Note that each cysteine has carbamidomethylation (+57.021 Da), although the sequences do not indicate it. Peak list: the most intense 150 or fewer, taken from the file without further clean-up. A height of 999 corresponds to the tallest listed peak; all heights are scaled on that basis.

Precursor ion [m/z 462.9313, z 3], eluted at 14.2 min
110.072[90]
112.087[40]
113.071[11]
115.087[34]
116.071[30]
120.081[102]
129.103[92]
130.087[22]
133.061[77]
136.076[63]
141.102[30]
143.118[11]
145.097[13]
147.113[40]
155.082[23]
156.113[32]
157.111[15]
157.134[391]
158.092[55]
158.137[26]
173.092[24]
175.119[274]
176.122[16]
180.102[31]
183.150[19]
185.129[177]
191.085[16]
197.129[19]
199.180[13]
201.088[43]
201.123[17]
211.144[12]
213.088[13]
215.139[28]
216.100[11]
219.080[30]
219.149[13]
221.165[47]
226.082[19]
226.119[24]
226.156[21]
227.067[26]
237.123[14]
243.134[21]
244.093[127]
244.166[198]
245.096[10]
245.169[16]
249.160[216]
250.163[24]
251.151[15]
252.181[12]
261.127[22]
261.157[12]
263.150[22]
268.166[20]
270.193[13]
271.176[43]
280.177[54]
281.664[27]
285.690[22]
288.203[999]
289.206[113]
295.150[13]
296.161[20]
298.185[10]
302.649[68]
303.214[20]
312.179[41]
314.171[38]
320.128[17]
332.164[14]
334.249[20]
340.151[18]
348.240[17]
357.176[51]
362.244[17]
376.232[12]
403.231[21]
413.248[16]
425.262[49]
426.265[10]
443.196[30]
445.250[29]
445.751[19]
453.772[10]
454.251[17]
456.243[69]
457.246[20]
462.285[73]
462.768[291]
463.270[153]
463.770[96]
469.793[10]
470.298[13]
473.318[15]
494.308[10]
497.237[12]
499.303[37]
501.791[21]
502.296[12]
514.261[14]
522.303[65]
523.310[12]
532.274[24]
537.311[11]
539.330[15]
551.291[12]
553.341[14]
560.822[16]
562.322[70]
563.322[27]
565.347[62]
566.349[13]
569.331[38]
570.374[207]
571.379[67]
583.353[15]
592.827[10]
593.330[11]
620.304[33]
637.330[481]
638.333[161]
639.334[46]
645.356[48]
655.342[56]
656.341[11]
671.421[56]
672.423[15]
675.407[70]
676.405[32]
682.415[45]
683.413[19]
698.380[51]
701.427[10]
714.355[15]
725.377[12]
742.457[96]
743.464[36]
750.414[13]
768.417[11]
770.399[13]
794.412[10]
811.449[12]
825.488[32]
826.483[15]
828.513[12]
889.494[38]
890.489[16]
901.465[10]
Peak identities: 175.119 y1, 303.214 y2, 473.318 y4, 570.374 y5, 285.690 y5(2+), 671.421 y6, 742.457 y7, 889.494 y8, 445.250 y8(2+), 501.791 y9(2+), 537.311 y10(2+), 185.129 b2, 314.171 b3, 158.092 y1-NH3, 553.341 y5-NH3, 413.248 y8-CH4SO(2+), 469.793 y9-CH4SO(2+), 592.827 y11-H2O(2+), 296.161 b3-H2O, 157.134 a2, 268.166 int. PGI, 320.128 int. M(ox)AT, 332.164 int. ALM(ox), 112.087 immonium R-NH3, 158.137 a2 iso1, 176.122 y1 iso1, 445.751 y8(2+) iso1, 502.296 y9(2+) iso1, 571.379 y5 iso1, 593.330 y11-H2O(2+) iso1, 672.423 y6 iso1, 743.464 y7 iso1, 890.489 y8 iso1
Ranked matches:
1. ALEALM(ox)ATPGIKR, very high, 99%
Modifications: oxidation on M6; Elemental formula: C60H107N17O18S; Theoretical neutral mass: 1385.7701 Da; Error: +1.4 ppm; Matched intensity: 24%; Backbone bonds with an ion: 10 of 12; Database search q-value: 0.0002; Protein match: Elongation factor Tu (LOC100830133, I1IB68); Location: 240-252; Order taken from the database: A1-L2, G10-I11

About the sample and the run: Sample source (organism): Brachypodium distachyon. The sample: material: leaf; health: healthy; extract: co-immunoprecipitation eluate, in-gel trypsin digest. Digestion: trypsin. Fragmentation was carried out by HCD, with Q Exactive HF as the instrument.